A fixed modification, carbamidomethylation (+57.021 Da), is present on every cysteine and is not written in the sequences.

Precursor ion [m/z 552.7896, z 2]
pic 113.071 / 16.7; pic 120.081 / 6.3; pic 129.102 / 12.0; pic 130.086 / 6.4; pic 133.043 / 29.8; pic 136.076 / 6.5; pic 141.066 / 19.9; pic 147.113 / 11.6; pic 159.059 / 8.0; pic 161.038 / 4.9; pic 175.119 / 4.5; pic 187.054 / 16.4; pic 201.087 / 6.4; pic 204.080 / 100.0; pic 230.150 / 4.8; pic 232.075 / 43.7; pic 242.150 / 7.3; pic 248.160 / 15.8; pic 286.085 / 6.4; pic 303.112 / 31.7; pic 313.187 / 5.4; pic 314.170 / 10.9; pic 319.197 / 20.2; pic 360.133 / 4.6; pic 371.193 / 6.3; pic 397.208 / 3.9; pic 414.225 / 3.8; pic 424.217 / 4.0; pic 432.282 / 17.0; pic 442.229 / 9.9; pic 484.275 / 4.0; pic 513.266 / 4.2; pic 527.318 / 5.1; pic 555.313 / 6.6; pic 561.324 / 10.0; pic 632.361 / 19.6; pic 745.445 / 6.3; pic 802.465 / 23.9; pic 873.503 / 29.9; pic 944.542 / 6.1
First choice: CAAGLAELATK [0.99]
PTMs: only the fixed ones | Chemical formula: C46H81N13O16S | Theoretical neutral mass: 1103.5645 Da | Error: +0.1 ppm | Matched intensity: 77% | Bonds covered: 10 of 10 | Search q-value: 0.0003 | Neutral mass: 1103.565 Da
Fragment ions:
pic 113.071 / 16.7 n/a; pic 120.081 / 6.3 n/a; pic 129.102 / 12.0 y1-H2O; pic 130.086 / 6.4 y1-NH3; pic 133.043 / 29.8 a1; pic 136.076 / 6.5 n/a; pic 141.066 / 19.9 n/a; pic 147.113 / 11.6 y1; pic 159.059 / 8.0 n/a; pic 161.038 / 4.9 n/a; pic 175.119 / 4.5 n/a; pic 187.054 / 16.4 n/a; pic 201.087 / 6.4 int(AE); pic 204.080 / 100.0 a2; pic 230.150 / 4.8 y2-H2O; pic 232.075 / 43.7 b2; pic 242.150 / 7.3 int(AGL); pic 248.160 / 15.8 y2; pic 286.085 / 6.4 n/a; pic 303.112 / 31.7 b3; pic 313.187 / 5.4 int(AAGL); pic 314.170 / 10.9 int(LAE); pic 319.197 / 20.2 y3; pic 360.133 / 4.6 b4; pic 371.193 / 6.3 int(GLAE); pic 397.208 / 3.9 n/a; pic 414.225 / 3.8 n/a; pic 424.217 / 4.0 n/a; pic 432.282 / 17.0 y4; pic 442.229 / 9.9 n/a; pic 484.275 / 4.0 n/a; pic 513.266 / 4.2 n/a; pic 527.318 / 5.1 n/a; pic 555.313 / 6.6 n/a; pic 561.324 / 10.0 y5; pic 632.361 / 19.6 y6; pic 745.445 / 6.3 y7; pic 802.465 / 23.9 y8; pic 873.503 / 29.9 y9; pic 944.542 / 6.1 y10

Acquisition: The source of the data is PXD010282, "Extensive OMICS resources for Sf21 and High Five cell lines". Species in the dataset: Spodoptera frugiperda and Trichoplusia ni. Sample details: strain: Sf21; material: cells; extract: tryptic peptides, high pH reversed-phase prefractionated; method: MaxQuant Andromeda peak list, HCD FTMS. Protein cleavage by trypsin. Where isotope peaks gave a fragment's charge, it was converted to its singly charged m/z.